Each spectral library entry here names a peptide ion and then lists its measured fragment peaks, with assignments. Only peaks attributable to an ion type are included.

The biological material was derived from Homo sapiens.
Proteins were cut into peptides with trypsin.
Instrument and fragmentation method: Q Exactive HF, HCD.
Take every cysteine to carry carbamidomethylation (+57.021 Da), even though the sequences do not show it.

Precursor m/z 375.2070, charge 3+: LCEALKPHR
133.043  10 [immonium C(cam)]
158.092  3 [y1-NH3]
173.092  5 [int EA-CO]
175.119  40 [y1]
201.087  7 [int EA]
205.119  10 [y3++]
235.119  5 [int PH]
242.186  7 [int LK]
246.127  5 [a2]
262.086  14 [int CE-CO]
269.166  5 [y4++]
274.122  10 [b2]
290.081  21 [int CE]
312.178  8 [y2]
325.709  3 [y5++]
343.106  3 [int CEA-H2O]
361.117  39 [int CEA]
361.226  10 [y6++]
391.220  3 [y3-H2O]
392.203  6 [y3-NH3]
403.165  4 [b3]
409.230  100 [y3]
416.743  11 [y7-H2O++]
425.748  12 [y7++]
474.201  7 [b4]
496.759  3 [y8-H2O++]
497.251  6 [y8-NH3++]
505.764  31 [y8++]
537.326  25 [y4]
650.409  17 [y5]
721.446  24 [y6]
850.491  4 [y7]
Probability correct: 99%